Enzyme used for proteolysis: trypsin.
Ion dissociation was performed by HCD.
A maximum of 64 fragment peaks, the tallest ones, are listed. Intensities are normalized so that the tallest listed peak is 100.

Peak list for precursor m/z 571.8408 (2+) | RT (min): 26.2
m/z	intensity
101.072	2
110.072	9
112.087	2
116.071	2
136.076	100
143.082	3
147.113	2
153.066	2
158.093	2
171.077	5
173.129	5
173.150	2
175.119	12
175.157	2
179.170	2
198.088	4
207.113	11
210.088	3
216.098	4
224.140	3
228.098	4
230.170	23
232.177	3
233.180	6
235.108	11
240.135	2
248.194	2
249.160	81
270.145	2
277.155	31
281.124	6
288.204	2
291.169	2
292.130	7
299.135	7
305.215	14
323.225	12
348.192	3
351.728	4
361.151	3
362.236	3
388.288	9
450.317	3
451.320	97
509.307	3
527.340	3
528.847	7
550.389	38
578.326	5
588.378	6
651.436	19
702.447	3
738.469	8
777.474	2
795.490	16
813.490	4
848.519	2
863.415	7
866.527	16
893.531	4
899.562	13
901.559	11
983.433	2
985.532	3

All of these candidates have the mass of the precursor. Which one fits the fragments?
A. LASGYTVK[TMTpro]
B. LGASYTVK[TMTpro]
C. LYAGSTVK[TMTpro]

C fits best.

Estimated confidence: very high, 99%
Assignments: 451.320 y1, 550.389 y2, 651.436 y3, 738.469 y4, 795.490 y5, 866.527 y6, 277.155 b2, 348.192 b3, 777.474 y5-H2O, 848.519 y6-H2O, 249.160 a2, 198.088 int(AGS-H2O), 207.113 int(YA-CO), 216.098 int(AGS), 235.108 int(YA), 292.130 int(YAG), 136.076 immonium Y, 305.215 intact tag